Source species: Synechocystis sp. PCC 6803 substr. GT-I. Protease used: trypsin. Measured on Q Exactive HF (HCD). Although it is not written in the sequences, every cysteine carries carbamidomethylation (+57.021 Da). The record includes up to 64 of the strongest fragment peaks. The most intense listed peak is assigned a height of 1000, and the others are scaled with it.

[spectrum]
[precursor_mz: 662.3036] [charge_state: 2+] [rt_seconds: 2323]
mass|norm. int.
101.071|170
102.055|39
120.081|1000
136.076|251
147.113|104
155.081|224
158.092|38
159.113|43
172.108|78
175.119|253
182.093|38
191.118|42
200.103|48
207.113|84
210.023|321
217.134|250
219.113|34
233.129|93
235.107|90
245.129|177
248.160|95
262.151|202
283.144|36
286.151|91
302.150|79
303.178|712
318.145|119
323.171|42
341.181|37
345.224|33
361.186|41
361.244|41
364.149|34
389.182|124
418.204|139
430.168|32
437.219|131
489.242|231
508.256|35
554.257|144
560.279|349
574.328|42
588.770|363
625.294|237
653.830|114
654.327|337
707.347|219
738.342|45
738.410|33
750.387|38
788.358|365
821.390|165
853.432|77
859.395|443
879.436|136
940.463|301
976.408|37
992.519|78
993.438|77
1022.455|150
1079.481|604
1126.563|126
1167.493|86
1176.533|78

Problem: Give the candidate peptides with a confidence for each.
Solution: FPGYAYAYESR
How sure: 99%

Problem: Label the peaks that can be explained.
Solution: 120.081 -> imm(F), 1079.481 -> y9, 859.395 -> y7, 788.358 -> y6, 588.770 -> y10++, 175.119 -> y1, 136.076 -> imm(Y), 217.134 -> a2, 625.294 -> y5, 155.081 -> int PG, 262.151 -> y2, 245.129 -> b2, 1022.455 -> y8, 554.257 -> y4, 389.182 -> int PGYA, 318.145 -> int PGY, 235.107 -> int YA, 207.113 -> int YA-CO, 302.150 -> b3, 1176.533 -> y10, 102.055 -> imm(E), 158.092 -> y1-NH3, 364.149 -> int AYE